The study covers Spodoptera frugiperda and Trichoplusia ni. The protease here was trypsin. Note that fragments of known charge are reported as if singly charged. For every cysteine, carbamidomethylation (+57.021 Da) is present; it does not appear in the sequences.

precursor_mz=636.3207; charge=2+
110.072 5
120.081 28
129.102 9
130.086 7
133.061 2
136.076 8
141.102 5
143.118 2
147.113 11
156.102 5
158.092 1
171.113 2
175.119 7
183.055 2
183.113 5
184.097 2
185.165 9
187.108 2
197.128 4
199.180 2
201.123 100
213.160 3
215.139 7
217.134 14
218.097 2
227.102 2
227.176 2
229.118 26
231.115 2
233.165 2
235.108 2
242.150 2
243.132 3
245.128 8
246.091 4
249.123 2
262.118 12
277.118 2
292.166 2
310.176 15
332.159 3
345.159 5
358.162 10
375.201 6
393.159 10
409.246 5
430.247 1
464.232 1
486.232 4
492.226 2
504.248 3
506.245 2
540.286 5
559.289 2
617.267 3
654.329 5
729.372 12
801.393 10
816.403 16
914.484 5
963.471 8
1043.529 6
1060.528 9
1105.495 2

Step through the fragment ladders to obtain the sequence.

The precursor sits at m/z 636.3207 with charge 2+, so the neutral mass is 1270.627 Da.

We read the y series from the C-terminus, starting from water plus a proton (19.018):
y1 147.113: +128.095 = K
y2 310.176: +163.063 = Y
y3 409.246: +99.070 = V
y4 540.286: +131.040 = M
y5 654.329: +114.043 = N
y6 801.393: +147.064 = F
y7 914.484: +113.091 = L/I
y8 1043.529: +129.045 = E
The gap from the last y ion to the whole peptide (MH+) is 228.11, which corresponds to a gap consistent with D + L/I, or E + V, or M + P, or N + N

Take a proton (1.007) as the start and read the b series from the N-terminus:
b2 229.118: +228.111 = a gap consistent with D + L/I, or E + V, or M + P
b3 358.162: +129.044 = E

What the steps support is {228.111}ELFNMVYK; they leave the rest open. I and L are not distinguished.

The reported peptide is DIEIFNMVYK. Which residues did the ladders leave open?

228.111 Da is DI, whose residues add up to 228.111.
The peptide's calculated mass is 1270.627 Da.

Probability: 0.99
Peak identities:
immonium F	120.081
y1-H2O	129.102
y1-NH3	130.086
immonium Y	136.076
y1	147.113
a2	201.123
int NM-CO	218.097
b2	229.118
int MV	231.115
int NM	246.091
int FN	262.118
y2-H2O	292.166
y2	310.176
int NMV	345.159
b3	358.162
int IFN	375.201
int FNM	393.159
y3	409.246
int FNMV	492.226
int EIFN	504.248
int IFNM	506.245
y4	540.286
y5	654.329
y6	801.393
y7	914.484
y8	1043.529